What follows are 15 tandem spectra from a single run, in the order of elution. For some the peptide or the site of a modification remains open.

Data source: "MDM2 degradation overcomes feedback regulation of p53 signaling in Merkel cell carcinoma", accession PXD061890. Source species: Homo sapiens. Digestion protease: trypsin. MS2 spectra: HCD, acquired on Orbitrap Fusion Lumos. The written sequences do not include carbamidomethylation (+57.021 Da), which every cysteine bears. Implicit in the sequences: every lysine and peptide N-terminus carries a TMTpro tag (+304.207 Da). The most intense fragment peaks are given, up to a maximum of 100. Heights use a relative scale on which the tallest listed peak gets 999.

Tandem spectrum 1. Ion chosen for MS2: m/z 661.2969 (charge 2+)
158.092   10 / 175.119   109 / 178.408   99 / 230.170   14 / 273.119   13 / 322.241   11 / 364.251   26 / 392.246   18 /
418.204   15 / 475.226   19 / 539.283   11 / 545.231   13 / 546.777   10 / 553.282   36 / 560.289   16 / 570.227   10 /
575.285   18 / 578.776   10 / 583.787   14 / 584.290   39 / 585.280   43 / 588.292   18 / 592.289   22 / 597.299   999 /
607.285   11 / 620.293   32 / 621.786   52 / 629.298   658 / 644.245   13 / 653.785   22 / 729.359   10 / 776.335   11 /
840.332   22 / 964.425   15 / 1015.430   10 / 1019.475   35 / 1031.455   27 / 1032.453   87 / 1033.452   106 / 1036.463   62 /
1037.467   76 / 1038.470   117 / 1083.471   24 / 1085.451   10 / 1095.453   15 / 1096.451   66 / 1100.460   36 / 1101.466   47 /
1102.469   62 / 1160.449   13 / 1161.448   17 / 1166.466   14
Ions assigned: 175.119 -> y1; 418.204 -> y4; 392.246 -> b1; 539.283 -> b2; 1032.453 -> b7; 158.092 -> y1-NH3; 273.119 -> y2-NH3; 1083.471 -> b8-CH4SO; 364.251 -> a1; 629.298 -> parent-CH4SO²⁺; 1033.452 -> b7 13C
Likeliest peptide: SM(+15.99)M(+15.99)SMGADR
How sure: tentative
Not ruled out: SM(+15.99)MSM(+15.99)GADR (speculative)
Positional isomers that this scan does not fully resolve.

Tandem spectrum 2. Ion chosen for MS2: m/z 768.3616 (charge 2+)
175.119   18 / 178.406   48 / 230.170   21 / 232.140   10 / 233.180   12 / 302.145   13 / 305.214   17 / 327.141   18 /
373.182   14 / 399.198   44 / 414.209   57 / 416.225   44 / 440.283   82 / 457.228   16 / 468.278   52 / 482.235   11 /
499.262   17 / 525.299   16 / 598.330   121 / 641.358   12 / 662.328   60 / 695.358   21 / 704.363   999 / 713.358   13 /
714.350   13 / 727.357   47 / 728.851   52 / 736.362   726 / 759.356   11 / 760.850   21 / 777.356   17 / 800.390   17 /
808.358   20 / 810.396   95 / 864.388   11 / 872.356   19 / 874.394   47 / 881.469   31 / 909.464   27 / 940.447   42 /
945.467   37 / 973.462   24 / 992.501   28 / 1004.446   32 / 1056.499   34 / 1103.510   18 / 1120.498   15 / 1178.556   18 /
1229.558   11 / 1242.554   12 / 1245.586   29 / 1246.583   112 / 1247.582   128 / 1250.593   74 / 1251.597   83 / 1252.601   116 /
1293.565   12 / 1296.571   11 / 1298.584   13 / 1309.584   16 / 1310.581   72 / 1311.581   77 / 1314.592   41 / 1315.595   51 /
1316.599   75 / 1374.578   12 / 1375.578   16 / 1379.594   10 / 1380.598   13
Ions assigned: 175.119 -> y1; 232.140 -> y2; 416.225 -> y4; 662.328 -> y6; 777.356 -> y7; 864.388 -> y8; 468.278 -> b1; 525.299 -> b2; 874.394 -> b5; 973.462 -> b6; 1120.498 -> b7; 302.145 -> y3-NH3; 399.198 -> y4-NH3; 499.262 -> y5-CH4SO; 598.330 -> y6-CH4SO; 713.358 -> y7-CH4SO; 800.390 -> y8-CH4SO; 1004.446 -> y10-CH4SO; 810.396 -> b5-CH4SO; 909.464 -> b6-CH4SO; 1056.499 -> b7-CH4SO; 440.283 -> a1; 945.467 -> a6; 736.362 -> parent-CH4SO²⁺; 305.214 -> intact tag
Likeliest peptide: YGM(+15.99)SDVM(+15.99)PSGR
How sure: good
Formula: C57[13C]7H103N15[15N]2O22S2
Precursor mass error: +0.4 ppm
Intensity explained: 39%
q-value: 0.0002

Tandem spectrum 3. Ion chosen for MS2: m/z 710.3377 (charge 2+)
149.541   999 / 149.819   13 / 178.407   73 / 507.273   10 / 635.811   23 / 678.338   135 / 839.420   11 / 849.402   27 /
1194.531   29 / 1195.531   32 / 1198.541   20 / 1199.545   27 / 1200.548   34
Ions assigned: 507.273 -> b2; 839.420 -> b5; 849.402 -> y7-CH4SO; 678.338 -> parent-CH4SO²⁺
Likeliest peptide: SDAFNM(+15.99)QMR
How sure: tentative
Not ruled out: SDAFNMQM(+15.99)R (tentative)
Positional isomers that this scan does not fully resolve.

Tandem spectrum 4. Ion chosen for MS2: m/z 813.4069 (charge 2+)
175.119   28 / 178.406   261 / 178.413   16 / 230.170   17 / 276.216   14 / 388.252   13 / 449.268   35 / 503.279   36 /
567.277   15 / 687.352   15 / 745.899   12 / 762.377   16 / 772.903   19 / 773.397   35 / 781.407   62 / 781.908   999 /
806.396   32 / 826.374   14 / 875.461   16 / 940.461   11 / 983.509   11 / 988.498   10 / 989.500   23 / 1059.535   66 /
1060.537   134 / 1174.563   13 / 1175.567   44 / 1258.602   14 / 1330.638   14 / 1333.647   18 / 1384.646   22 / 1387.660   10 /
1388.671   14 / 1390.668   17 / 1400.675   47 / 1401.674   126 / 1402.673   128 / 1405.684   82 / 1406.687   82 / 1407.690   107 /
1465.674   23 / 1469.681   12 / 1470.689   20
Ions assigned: 175.119 -> y1; 687.352 -> y6; 988.498 -> y9; 1059.535 -> y10; 1174.563 -> y11; 567.277 -> b2; 826.374 -> b5; 503.279 -> b2-CH4SO; 762.377 -> b5-CH4SO; 875.461 -> b6-CH4SO; 781.407 -> parent-CH4SO²⁺
Likeliest peptide: M(+15.99)DAGMIGNQVNR
How sure: good
Formula: C59[13C]7H113N19[15N]2O22S2
Precursor mass error: +0.4 ppm
Intensity explained: 11%
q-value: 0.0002

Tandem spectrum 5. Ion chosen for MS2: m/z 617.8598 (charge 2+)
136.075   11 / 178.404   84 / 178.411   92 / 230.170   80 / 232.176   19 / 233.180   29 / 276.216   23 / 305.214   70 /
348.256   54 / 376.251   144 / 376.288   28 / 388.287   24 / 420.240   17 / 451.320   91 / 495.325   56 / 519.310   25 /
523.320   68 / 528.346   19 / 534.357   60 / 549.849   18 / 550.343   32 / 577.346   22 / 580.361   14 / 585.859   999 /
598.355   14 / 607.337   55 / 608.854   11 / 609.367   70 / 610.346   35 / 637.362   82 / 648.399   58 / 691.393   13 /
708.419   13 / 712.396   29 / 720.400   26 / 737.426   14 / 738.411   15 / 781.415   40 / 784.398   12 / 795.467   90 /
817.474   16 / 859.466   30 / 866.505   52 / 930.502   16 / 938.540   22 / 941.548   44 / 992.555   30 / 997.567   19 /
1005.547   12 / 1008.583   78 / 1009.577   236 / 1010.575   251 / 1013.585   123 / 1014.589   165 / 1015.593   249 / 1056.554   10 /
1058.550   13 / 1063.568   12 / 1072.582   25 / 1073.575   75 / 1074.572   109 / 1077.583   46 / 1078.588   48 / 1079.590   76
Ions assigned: none made
Likeliest peptide: no reliable match

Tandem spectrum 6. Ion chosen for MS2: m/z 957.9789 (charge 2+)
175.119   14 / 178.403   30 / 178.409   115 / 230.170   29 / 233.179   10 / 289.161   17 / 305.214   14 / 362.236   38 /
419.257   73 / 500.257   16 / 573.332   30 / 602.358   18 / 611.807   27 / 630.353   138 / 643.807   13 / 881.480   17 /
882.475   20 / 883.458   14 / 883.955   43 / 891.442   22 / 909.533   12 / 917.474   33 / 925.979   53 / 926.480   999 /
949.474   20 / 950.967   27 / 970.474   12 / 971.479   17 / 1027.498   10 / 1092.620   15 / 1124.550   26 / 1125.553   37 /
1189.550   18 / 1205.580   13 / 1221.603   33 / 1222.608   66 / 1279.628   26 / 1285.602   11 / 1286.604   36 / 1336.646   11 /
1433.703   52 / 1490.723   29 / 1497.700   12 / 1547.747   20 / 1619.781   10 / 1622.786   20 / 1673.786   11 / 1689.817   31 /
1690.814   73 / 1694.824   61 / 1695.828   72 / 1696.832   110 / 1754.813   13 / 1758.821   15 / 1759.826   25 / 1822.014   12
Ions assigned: 175.119 -> y1; 289.161 -> y3; 1285.602 -> y12; 362.236 -> b1; 419.257 -> b2; 573.332 -> b4; 630.353 -> b5; 881.480 -> b8; 970.474 -> y9-CH4SO; 1027.498 -> y10-CH4SO; 1124.550 -> y11-CH4SO; 1221.603 -> y12-CH4SO; 602.358 -> a5; 925.979 -> parent-CH4SO²⁺; 305.214 -> intact tag
Likeliest peptide: GGPGGPPGPLM(+15.99)EQMGGR
How sure: tentative
Not ruled out: GGPGGPPGPLMEQM(+15.99)GGR (tentative)
Positional isomers that this scan does not fully resolve.

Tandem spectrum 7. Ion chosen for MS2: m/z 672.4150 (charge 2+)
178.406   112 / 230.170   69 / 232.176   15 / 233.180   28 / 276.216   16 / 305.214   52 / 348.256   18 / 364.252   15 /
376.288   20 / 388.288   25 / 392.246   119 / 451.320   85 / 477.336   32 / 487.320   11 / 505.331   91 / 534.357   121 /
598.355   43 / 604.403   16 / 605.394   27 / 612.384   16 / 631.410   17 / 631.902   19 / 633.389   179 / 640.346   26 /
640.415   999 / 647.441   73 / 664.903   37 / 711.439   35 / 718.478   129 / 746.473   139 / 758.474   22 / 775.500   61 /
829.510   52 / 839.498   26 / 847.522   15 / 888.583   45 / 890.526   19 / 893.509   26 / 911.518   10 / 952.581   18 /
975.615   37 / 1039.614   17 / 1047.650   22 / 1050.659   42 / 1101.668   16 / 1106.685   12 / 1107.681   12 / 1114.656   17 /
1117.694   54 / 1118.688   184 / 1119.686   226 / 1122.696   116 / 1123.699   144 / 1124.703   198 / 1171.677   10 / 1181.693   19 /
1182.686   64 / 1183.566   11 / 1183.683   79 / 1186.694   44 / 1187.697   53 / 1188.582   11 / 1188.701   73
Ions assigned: none made
Likeliest peptide: unknown

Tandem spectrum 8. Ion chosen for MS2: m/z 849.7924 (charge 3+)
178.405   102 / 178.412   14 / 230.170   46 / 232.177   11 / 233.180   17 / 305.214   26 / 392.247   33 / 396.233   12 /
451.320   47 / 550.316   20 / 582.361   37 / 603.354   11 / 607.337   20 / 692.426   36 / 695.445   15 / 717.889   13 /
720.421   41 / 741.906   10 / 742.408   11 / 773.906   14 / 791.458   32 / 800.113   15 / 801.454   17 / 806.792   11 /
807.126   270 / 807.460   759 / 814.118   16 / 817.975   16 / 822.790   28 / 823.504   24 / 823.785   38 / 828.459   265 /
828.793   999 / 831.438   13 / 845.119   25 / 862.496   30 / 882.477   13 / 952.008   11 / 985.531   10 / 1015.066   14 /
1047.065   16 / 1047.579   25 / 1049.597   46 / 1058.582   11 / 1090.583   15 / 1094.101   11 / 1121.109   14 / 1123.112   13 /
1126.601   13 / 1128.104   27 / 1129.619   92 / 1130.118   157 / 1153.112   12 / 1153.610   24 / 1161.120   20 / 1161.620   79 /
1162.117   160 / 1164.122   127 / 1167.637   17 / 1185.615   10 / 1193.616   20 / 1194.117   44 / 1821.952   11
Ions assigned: 451.320 -> y1; 582.361 -> y2; 695.445 -> y3; 823.504 -> y4; 1049.597 -> y6; 603.354 -> y7²⁺; 392.247 -> b1; 550.316 -> b3; 607.337 -> b4; 720.421 -> b5; 791.458 -> b6; 862.496 -> b7; 717.889 -> y9-NH3²⁺; 692.426 -> a5; 828.459 -> parent-CH4SO³⁺; 305.214 -> intact tag
Likeliest peptide: SGTGIAAM(+15.99)SVM(+15.99)RPEQIMK
How sure: good
Formula: C95[13C]14H189N25[15N]4O33S3
Precursor mass error: +1.5 ppm
Intensity explained: 17%
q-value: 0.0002

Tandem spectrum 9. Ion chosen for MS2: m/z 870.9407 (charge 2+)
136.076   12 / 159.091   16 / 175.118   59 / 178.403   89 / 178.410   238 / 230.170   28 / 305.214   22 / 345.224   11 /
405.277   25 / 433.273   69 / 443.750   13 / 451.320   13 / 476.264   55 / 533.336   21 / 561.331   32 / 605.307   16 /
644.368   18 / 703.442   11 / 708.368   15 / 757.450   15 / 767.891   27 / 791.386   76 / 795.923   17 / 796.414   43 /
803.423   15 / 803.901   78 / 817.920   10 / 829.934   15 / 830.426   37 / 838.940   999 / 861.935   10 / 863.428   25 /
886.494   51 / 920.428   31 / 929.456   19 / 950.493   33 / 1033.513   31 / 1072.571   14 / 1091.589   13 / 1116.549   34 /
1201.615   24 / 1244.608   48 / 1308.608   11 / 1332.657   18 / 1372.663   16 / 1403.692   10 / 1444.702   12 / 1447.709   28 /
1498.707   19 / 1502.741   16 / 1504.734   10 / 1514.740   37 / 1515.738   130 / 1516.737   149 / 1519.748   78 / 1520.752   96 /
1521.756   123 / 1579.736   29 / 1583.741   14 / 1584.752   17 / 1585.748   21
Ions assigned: 175.118 -> y1; 345.224 -> y3; 476.264 -> y4; 605.307 -> y5; 791.386 -> y6; 920.428 -> y7; 1033.513 -> y8; 1308.608 -> y10; 433.273 -> b1; 561.331 -> b2; 708.368 -> b3; 950.493 -> b5; 1116.549 -> y9-CH4SO; 1244.608 -> y10-CH4SO; 644.368 -> b3-CH4SO; 757.450 -> b4-CH4SO; 886.494 -> b5-CH4SO; 1072.571 -> b6-CH4SO; 1201.615 -> b7-CH4SO; 1332.657 -> b8-CH4SO; 1403.692 -> b9-CH4SO; 405.277 -> a1; 533.336 -> a2; 838.940 -> parent-CH4SO²⁺; 861.935 -> parent-H2O²⁺; 159.091 -> Imm-W; 305.214 -> intact tag
Likeliest peptide: QQM(+15.99)LEWEMAVR
How sure: firm
Formula: C69[13C]7H122N18[15N]2O22S2
Precursor mass error: +0.5 ppm
Intensity explained: 54%
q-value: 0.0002

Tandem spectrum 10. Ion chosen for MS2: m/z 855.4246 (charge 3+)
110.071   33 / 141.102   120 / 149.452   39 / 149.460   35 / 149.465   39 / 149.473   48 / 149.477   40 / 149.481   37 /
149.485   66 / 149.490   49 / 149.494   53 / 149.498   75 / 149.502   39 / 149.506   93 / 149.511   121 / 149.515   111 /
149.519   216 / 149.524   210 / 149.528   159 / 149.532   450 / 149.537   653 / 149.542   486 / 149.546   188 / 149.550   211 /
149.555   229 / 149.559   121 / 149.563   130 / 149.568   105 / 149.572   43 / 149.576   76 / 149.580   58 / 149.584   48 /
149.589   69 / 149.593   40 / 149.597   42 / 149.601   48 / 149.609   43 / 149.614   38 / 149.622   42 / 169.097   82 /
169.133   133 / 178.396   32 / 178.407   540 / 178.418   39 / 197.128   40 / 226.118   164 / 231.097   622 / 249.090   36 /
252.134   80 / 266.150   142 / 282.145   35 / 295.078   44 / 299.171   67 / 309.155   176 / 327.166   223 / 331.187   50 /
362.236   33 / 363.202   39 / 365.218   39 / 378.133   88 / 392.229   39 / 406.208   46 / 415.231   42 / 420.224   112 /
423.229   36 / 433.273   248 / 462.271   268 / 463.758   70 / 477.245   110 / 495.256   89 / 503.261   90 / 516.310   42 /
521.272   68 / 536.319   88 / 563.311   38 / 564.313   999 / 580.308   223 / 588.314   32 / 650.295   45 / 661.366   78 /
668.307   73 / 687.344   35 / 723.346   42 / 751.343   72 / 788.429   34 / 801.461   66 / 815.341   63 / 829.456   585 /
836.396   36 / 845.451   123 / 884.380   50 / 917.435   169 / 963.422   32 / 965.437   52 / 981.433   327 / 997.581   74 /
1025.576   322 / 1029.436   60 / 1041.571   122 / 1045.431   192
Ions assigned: none made
Likeliest peptide: unassigned

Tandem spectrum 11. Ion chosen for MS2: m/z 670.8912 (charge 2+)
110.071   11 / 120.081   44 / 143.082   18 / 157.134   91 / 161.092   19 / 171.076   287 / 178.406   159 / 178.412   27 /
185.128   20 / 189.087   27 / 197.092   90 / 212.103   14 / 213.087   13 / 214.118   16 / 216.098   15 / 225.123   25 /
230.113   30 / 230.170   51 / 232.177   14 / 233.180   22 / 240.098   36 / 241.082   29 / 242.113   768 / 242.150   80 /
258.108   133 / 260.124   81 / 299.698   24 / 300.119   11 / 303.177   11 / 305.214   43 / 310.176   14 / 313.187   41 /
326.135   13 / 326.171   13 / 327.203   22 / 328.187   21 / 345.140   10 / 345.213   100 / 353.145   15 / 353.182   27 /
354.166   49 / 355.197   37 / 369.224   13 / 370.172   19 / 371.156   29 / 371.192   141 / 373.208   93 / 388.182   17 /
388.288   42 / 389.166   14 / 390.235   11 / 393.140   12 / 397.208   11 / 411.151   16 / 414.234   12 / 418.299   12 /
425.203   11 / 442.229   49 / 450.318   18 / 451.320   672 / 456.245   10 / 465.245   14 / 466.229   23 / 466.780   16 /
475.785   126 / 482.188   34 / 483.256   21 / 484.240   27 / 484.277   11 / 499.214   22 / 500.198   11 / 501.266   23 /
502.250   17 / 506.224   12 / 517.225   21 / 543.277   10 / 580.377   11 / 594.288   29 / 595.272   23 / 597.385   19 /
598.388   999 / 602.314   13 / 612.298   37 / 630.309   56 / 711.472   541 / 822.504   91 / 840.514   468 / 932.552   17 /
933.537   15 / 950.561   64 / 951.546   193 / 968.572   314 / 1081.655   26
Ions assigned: none made
Likeliest peptide: unknown

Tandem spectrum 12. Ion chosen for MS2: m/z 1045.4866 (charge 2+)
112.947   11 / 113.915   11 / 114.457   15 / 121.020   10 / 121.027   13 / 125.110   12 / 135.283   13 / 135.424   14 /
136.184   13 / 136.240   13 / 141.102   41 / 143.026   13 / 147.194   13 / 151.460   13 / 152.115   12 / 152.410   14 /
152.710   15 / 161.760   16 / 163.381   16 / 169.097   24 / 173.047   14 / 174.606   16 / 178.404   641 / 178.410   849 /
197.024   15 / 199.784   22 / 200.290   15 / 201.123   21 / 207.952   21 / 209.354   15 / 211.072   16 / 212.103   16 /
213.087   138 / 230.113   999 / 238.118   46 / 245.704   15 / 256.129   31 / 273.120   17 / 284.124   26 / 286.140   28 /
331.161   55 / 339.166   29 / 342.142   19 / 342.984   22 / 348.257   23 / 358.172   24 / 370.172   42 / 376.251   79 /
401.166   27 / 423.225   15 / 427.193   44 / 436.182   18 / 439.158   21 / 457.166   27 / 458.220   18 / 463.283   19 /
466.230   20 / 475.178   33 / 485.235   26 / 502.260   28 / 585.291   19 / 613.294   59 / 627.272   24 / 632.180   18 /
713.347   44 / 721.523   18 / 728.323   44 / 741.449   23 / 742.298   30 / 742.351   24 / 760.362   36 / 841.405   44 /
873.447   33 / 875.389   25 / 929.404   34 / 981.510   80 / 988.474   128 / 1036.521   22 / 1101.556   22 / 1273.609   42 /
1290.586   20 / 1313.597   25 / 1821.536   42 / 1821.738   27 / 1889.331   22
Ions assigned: none made
Likeliest peptide: unidentified

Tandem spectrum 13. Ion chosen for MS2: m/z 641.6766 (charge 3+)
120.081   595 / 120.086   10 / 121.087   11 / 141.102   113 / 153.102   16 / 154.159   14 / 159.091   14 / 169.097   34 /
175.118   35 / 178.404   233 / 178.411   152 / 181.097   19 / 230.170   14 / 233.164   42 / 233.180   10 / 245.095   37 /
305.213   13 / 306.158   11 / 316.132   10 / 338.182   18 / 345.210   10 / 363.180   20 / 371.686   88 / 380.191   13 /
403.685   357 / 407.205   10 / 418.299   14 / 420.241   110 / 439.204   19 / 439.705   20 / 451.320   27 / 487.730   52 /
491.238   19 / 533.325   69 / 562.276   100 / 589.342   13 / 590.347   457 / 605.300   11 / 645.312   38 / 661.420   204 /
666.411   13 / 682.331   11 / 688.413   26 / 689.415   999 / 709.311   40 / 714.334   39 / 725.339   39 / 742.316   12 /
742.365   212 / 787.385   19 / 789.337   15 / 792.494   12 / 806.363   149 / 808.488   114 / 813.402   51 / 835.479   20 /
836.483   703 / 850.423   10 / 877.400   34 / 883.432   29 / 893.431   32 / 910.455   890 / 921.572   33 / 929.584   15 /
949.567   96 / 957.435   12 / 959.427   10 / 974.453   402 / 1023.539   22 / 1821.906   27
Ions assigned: 175.118 -> y1; 306.158 -> y2; 363.180 -> y3; 491.238 -> y4; 562.276 -> y5; 709.311 -> y6; 806.363 -> y7; 403.685 -> y7²⁺; 877.400 -> y8; 439.204 -> y8²⁺; 974.453 -> y9; 487.730 -> y9²⁺; 420.241 -> b1; 533.325 -> b2; 590.347 -> b3; 689.415 -> b4; 836.483 -> b5; 949.567 -> b6; 645.312 -> y6-CH4SO; 742.365 -> y7-CH4SO; 789.337 -> y7-NH3; 371.686 -> y7-CH4SO²⁺; 813.402 -> y8-CH4SO; 407.205 -> y8-CH4SO²⁺; 910.455 -> y9-CH4SO; 957.435 -> y9-NH3; 1023.539 -> y10-CH4SO; 661.420 -> a4; 808.488 -> a5; 921.572 -> a6; 141.102 -> PA-CO internal; 169.097 -> PA internal; 245.095 -> PM(+15.99) internal; 316.132 -> APM(+15.99) internal; 120.081 -> Imm-F; 305.213 -> intact tag; 439.705 -> y8²⁺ 13C
Likeliest peptide: DLGVFIPAPM(+15.99)AQGMR
How sure: firm
Formula: C79[13C]7H140N20[15N]2O23S2
Precursor mass error: +0.1 ppm
Intensity explained: 87%
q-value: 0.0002

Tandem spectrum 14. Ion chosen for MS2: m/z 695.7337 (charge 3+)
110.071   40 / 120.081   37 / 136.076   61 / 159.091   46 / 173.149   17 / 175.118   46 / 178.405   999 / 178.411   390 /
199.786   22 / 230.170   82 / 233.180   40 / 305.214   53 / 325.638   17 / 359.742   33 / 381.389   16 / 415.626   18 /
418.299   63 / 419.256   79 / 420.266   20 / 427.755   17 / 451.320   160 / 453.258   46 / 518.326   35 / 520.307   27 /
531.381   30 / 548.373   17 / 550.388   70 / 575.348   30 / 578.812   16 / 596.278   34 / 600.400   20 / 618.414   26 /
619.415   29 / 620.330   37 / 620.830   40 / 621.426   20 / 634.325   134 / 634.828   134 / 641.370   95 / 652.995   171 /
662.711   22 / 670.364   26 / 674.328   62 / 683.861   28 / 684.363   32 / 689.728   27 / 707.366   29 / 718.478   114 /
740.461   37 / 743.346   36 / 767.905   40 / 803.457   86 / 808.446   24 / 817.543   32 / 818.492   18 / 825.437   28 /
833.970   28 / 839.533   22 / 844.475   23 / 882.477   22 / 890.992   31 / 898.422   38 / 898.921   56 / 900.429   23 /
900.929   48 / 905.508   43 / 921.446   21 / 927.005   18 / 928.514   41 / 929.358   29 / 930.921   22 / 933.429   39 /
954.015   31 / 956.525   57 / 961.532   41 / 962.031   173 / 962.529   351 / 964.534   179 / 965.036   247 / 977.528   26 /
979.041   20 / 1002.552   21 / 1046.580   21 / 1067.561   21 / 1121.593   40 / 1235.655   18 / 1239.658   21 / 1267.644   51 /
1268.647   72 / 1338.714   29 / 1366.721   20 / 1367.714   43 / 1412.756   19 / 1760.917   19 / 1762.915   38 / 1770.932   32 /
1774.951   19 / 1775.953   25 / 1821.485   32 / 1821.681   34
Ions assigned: none made
Likeliest peptide: unknown

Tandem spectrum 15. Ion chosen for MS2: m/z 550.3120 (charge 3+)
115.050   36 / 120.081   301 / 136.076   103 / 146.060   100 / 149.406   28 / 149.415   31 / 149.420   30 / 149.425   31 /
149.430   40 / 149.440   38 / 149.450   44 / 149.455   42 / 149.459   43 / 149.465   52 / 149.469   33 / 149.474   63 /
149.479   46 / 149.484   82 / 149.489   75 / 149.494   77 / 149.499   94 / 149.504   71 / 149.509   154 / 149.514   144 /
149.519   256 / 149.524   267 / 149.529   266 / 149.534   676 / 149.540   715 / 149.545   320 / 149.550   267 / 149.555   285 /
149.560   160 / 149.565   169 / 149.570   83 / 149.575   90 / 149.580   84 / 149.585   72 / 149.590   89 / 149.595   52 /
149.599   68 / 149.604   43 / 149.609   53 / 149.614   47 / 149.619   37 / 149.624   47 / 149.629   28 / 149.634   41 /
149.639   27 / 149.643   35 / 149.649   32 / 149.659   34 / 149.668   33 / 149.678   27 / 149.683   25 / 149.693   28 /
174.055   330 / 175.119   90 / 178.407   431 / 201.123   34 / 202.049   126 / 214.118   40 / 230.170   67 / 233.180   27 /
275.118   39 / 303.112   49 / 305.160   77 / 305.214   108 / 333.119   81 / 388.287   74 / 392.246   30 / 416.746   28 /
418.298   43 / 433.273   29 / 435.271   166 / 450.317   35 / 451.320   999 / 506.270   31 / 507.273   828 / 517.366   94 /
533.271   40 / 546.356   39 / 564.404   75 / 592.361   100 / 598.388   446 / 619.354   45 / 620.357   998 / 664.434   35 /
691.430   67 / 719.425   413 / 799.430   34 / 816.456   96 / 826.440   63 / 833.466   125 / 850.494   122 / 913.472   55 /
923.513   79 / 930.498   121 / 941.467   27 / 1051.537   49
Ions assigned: none made
Likeliest peptide: no confident match